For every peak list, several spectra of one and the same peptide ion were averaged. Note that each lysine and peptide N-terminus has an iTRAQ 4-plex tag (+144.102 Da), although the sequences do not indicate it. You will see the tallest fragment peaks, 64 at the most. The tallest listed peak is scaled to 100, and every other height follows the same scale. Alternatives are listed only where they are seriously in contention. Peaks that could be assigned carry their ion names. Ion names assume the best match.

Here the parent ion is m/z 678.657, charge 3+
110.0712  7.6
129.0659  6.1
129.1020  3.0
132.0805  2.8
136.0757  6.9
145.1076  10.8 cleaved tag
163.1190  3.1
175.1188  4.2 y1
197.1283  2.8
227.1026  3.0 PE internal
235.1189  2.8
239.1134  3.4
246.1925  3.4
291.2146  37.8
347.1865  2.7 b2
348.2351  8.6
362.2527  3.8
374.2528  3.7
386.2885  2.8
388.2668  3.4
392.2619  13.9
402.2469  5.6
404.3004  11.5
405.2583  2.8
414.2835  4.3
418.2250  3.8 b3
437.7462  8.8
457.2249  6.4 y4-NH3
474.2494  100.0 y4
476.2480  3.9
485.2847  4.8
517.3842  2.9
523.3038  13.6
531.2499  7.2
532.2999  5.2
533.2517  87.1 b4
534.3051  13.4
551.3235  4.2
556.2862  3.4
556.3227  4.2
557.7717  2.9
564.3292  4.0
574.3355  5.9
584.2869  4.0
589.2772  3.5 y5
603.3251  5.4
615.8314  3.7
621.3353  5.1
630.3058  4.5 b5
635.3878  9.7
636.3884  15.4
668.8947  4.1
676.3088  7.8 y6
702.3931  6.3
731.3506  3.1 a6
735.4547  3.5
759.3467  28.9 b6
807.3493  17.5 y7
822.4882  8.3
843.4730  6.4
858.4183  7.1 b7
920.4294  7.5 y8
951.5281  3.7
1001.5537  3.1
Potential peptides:
1. AMADPEVQQIMSDPAMR (0.99)
Calculated mass: 2032.9502 Da
Share of listed intensity explained: 50%
Bonds covered: 12 of 16

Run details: Taxon: Plasmodium falciparum. For these spectra the fragmentation method was HCD.